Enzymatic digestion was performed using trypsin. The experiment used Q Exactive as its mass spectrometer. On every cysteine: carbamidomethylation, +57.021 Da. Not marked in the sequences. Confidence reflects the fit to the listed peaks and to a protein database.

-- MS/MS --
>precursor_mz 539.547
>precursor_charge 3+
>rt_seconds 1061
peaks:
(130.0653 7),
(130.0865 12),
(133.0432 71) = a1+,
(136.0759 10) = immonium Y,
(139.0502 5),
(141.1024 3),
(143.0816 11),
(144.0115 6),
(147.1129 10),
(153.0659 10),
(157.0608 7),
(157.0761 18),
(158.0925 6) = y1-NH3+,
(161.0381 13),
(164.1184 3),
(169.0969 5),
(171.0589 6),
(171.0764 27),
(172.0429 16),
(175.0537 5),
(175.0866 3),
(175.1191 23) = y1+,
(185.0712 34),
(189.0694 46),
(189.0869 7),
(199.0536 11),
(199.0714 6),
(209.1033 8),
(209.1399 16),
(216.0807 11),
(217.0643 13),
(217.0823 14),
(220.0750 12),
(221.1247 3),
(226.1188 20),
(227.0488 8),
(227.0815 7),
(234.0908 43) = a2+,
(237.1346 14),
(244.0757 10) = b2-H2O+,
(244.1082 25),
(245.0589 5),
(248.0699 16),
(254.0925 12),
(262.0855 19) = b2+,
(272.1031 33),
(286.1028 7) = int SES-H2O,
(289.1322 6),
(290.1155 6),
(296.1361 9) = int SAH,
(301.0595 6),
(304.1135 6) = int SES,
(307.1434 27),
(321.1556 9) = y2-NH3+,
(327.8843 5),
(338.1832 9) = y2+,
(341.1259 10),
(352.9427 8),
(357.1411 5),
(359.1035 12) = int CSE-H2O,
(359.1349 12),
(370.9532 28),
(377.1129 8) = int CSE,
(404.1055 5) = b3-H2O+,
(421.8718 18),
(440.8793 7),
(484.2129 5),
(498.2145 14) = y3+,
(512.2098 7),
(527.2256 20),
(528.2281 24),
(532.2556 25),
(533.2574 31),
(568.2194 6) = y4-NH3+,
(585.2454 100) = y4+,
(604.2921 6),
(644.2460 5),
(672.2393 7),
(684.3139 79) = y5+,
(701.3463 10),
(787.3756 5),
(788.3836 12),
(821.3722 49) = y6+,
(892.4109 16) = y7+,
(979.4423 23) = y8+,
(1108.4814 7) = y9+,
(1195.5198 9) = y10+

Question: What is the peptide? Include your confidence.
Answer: CTCSESAHVSCYR 99%

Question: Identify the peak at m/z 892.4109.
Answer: You are looking at y7+ at m/z 892.4109, which corresponds to the last 7 residues (AHVSCYR), charge 1+.

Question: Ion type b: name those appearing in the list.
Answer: b2.

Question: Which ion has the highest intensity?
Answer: m/z 585.2454 is due to y4+, that is, the last 4 residues (SCYR), charge 1+.